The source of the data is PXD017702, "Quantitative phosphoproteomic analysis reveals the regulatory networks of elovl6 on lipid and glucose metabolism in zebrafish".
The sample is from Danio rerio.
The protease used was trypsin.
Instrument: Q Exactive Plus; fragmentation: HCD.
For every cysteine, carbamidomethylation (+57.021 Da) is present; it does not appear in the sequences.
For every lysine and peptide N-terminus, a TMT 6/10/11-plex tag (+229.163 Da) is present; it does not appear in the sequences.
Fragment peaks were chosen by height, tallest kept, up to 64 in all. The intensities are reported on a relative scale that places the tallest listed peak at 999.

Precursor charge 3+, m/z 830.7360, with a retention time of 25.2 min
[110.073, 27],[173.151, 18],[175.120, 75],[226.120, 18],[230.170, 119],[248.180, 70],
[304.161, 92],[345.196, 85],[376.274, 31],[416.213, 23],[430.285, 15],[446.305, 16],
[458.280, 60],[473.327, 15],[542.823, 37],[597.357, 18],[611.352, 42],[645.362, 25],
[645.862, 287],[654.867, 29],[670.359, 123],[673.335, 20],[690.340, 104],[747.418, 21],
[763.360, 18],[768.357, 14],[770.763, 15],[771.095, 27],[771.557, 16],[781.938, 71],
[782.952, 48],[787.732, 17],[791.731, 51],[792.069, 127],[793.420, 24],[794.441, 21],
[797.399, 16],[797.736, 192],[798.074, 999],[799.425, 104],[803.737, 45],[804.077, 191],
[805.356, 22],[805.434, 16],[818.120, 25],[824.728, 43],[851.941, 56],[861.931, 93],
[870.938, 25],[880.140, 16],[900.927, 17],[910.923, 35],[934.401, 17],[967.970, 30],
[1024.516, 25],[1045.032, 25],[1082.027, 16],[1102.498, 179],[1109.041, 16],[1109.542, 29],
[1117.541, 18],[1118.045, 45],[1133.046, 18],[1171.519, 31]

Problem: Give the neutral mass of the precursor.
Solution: The m/z less the proton mass (1.00728), all multiplied by 3, is 2489.186 Da.

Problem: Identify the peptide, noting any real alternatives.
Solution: DLPDGKHS(ph)PAEDSGLEER
Confidence: confident, 99%

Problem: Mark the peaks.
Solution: immonium H 110.073, y1 175.120, tag ion 230.170, y2 304.161, b1 345.196, a2 430.285, b2 458.280, b6++ 542.823, b7++ 611.352, b8-H3PO4++ 645.862, b4 670.359, y6 690.340, precursor-H3PO4+++ 798.074, precursor-H2O+++ 824.728, b12-H3PO4++ 851.941, y14-H3PO4++ 861.931, b12++ 900.927, y14++ 910.923, y8 934.401, y16-H3PO4++ 967.970, y17-H3PO4++ 1024.516, b16-H3PO4++ 1045.032, y10 1102.498, b17-H3PO4++ 1109.542, y11-H3PO4 1171.519

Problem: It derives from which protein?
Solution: Chimaerin (chn1, Q7ZUT6), residues 166 to 183.